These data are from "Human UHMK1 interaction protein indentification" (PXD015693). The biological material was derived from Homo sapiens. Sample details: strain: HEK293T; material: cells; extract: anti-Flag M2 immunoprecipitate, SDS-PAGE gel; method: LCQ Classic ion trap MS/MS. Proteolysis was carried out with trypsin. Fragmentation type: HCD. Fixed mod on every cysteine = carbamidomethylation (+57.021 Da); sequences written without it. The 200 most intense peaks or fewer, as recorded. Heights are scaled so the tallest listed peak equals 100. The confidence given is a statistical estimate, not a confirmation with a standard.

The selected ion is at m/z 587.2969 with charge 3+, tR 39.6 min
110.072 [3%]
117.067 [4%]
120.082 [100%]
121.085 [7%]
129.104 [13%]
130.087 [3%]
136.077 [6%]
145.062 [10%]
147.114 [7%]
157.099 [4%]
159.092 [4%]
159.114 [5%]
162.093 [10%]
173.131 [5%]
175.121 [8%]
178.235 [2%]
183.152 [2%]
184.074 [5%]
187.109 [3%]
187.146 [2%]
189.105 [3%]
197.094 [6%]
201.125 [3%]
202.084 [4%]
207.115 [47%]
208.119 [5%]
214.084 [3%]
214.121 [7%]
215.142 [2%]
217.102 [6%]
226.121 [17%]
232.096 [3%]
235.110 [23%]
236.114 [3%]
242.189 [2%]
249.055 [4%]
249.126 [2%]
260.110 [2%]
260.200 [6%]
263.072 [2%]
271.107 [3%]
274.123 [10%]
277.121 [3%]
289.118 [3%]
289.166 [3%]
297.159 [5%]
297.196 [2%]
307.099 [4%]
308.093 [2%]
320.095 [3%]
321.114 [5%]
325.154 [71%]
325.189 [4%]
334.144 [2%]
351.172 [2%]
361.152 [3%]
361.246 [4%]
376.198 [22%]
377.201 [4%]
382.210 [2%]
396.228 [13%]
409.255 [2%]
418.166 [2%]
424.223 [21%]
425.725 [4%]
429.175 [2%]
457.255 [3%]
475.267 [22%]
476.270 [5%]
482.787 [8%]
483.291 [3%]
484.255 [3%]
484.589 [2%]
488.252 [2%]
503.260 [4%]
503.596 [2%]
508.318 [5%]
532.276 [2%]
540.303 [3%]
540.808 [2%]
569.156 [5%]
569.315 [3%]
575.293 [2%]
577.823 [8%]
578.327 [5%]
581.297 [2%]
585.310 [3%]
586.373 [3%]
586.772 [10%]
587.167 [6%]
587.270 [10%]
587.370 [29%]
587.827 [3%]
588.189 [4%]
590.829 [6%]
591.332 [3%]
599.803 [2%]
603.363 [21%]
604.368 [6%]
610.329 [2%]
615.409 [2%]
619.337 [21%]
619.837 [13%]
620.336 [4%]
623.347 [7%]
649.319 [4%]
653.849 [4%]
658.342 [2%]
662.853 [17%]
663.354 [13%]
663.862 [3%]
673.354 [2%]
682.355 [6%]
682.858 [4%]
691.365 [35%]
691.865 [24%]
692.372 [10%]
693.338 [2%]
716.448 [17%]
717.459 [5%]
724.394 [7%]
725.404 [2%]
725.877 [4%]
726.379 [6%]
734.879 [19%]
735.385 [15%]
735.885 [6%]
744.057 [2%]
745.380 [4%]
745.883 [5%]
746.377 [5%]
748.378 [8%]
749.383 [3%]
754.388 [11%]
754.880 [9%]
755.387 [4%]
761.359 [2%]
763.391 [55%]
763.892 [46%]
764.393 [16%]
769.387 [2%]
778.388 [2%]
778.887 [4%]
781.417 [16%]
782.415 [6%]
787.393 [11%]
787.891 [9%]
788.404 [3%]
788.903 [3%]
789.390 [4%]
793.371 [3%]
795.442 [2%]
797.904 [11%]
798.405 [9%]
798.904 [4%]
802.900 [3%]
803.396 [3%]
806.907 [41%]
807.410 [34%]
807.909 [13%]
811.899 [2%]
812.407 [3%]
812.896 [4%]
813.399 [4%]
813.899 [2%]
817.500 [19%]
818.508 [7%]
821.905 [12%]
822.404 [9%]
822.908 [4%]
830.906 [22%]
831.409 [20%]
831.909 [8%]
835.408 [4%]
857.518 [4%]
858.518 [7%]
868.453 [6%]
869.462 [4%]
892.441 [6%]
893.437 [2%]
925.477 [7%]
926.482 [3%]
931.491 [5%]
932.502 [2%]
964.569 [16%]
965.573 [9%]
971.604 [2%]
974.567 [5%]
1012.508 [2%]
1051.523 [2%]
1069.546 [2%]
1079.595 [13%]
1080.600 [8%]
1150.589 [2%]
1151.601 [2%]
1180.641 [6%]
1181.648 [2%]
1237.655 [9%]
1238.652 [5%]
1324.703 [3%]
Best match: FSGSGSRTDFTLEISR (prob. 90%)
Calculated mass: 1758.8537 Da
Bonds covered: 7 of 15
Observed mass: 1758.869 Da
Residues whose order the peaks leave open: R7-S15
Marked peaks: immonium F at 120.082; y14²⁺ at 763.391; a2 at 207.115; y14²⁺ M+1 at 763.892; y15²⁺ at 806.907; y12²⁺ at 691.365; y15²⁺ M+1 at 807.410; y12²⁺ M+1 at 691.865; b2 at 235.110; y10²⁺ at 619.337; y13²⁺ at 734.879; y11²⁺ at 662.853; y14²⁺ M+2 at 764.393; y13²⁺ M+1 at 735.385; y11²⁺ M+1 at 663.354; y15²⁺ M+2 at 807.909; y10²⁺ M+1 at 619.837; y15-H2O²⁺ at 797.904; y14-H2O²⁺ at 754.388; y12²⁺ M+2 at 692.372; b3-H2O at 274.123; SG internal at 145.062; y10 at 1237.655; y15-H2O²⁺ M+1 at 798.405; y1 at 175.121; immonium F M+1 at 121.085; y13-H2O²⁺ M+1 at 726.379; y13²⁺ M+2 at 735.885; b2-H2O at 217.102; y12-H2O²⁺ at 682.355; y10 M+1 at 1238.652; IS-CO internal at 173.131; GSG-H2O internal at 184.074; a2 M+1 at 208.119; y13-H2O²⁺ at 725.877; y10²⁺ M+2 at 620.336; y12-H2O²⁺ M+1 at 682.858; y11-H2O²⁺ at 653.849; SG-CO internal at 117.067; y15-H2O²⁺ M+2 at 798.904; GSG internal at 202.084; y11²⁺ M+2 at 663.862; IS internal at 201.125; SGSG internal at 289.118; SGS internal at 232.096; b2 M+1 at 236.114; SGS-H2O internal at 214.084; y11 at 1324.703; b4-H2O at 361.152; y9-H2O²⁺ at 532.276; y10-H2O²⁺ at 610.329; precursor-H2O³⁺ at 581.297; TL-CO internal at 187.146; FT internal at 249.126; TL internal at 215.142